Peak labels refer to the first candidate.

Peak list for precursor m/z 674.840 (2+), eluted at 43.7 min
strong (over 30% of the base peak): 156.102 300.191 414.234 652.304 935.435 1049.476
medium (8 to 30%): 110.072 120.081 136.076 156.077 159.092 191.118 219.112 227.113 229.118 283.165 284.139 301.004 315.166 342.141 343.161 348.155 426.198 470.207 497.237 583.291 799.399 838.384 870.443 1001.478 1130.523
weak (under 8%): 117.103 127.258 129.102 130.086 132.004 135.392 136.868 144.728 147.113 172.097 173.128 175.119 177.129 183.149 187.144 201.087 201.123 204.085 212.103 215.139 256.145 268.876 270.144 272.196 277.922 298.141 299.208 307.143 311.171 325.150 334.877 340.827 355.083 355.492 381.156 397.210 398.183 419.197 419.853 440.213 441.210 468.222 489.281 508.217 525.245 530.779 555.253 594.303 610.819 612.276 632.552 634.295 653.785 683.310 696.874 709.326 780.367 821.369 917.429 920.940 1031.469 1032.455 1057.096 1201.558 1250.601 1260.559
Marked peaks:
156.08  y(1)
227.11  y(2)
342.14  y(3)
441.21  y(4)
555.25  y(5)
652.30  y(6)
838.38  y(7)
935.44  y(8)
468.22  y(8) 2+
1049.48  y(9)
525.25  y(9) 2+
300.19  b(2)
414.23  b(3)
634.30  y(6)-H2O
917.43  y(8)-H2O
1031.47  y(9)-H2O
1032.46  y(9)-NH3
283.17  b(2)-NH3
397.21  b(3)-NH3
272.20  a(2)
212.10  internal-NP
256.15  internal-PW-CO
284.14  internal-PW
311.17  internal-PNV
315.17  internal-K[Lactyl]N
398.18  internal-NPW
426.20  internal-PNVD
497.24  internal-PNVDA
594.30  internal-PWPNV
709.33  internal-PWPNVD
110.07  imm(H)
159.09  imm(W)
Peptide: VK[Lactyl]NPWPNVDAH
Match probability: 90%
Lower-ranked matches: nothing close
Mods: lactylation on K2; Chemical formula: C61H89N17O18; Bond coverage: 9 of 10; Measured neutral mass: 1347.665 Da; Specificity: one end was not made by the enzyme

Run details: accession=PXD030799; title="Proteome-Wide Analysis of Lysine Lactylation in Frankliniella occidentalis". The sample was obtained from Frankliniella sp. BIOUG14947-G11. Conditions of this sample: material: whole insect; extract: anti-lactyllysine immunoaffinity enrichment. enzyme=trypsin. The measurements used Q Exactive HF as the mass spectrometer and HCD for fragmentation.